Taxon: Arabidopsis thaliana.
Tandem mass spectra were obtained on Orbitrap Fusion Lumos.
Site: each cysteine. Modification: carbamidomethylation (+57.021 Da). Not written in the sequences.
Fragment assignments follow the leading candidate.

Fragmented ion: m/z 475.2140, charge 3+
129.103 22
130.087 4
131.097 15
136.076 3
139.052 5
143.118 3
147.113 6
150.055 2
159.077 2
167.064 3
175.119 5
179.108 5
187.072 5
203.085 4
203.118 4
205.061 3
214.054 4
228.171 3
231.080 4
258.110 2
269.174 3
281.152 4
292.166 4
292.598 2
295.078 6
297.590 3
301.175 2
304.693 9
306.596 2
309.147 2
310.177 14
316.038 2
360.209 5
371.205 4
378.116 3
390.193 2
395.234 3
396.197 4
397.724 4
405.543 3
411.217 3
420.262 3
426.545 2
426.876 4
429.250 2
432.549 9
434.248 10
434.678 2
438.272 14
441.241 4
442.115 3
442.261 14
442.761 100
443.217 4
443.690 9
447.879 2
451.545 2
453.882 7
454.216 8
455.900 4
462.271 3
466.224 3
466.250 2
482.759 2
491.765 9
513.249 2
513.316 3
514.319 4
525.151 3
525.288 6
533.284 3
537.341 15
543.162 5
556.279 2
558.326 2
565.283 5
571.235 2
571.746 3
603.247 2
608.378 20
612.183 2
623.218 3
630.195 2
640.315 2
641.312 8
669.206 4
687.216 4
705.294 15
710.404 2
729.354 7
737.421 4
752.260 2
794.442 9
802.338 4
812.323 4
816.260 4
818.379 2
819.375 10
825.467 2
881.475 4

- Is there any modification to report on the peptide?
  Yes, it bears oxidation on M1, oxidation on M2 and oxidation on M3.

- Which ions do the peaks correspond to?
  y1+ = 147.113, y2+ = 310.177, y3+ = 438.272, y4+ = 537.341, y4++ = 269.174, y5+ = 608.378, y5++ = 304.693, y6+ = 737.421, y7+ = 794.442, y7++ = 397.724, y8+ = 881.475, y8++ = 441.241, y9++ = 491.765, y10++ = 565.283, b2+ = 295.078, b3+ = 442.115, b4+ = 543.162, b5+ = 630.195, b6+ = 687.216, b7+ = 816.260, y1-H2O+ = 129.103, y1-NH3+ = 130.087, y2-H2O+ = 292.166, y3-H2O+ = 420.262, y6-H2O++ = 360.209, y9-H2O++ = 482.759, y10-CH4SO++ = 533.284, y10-H2O++ = 556.279, b2-CH4SO+ = 231.080, b3-CH4SO+ = 378.116, b4-H2O+ = 525.151, b5-H2O+ = 612.183, b6-CH4SO+ = 623.218, b6-H2O+ = 669.206, b7-CH4SO+ = 752.260, parent-CH4SO+++ = 453.882, int. GEA = 258.110, int. AVKY = 462.271, imm(Y) = 136.076, parent-CH4SO+++ M+1 = 454.216

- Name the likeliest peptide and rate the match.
  M(ox)M(ox)M(ox)TSGEAVKYK, probability 99%

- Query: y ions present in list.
  y1, y2, y3, y4, y5, y6, y7, y8, y9 and y10.

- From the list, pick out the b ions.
  b2, b3, b4, b5, b6 and b7.

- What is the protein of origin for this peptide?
  ADP,ATP carrier protein 2, mitochondrial (AAC2, P40941), residues 318 to 329 (other genes whose proteins hold it: 2).

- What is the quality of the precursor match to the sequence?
  Expected m/z 475.2137; deviation +0.6 ppm.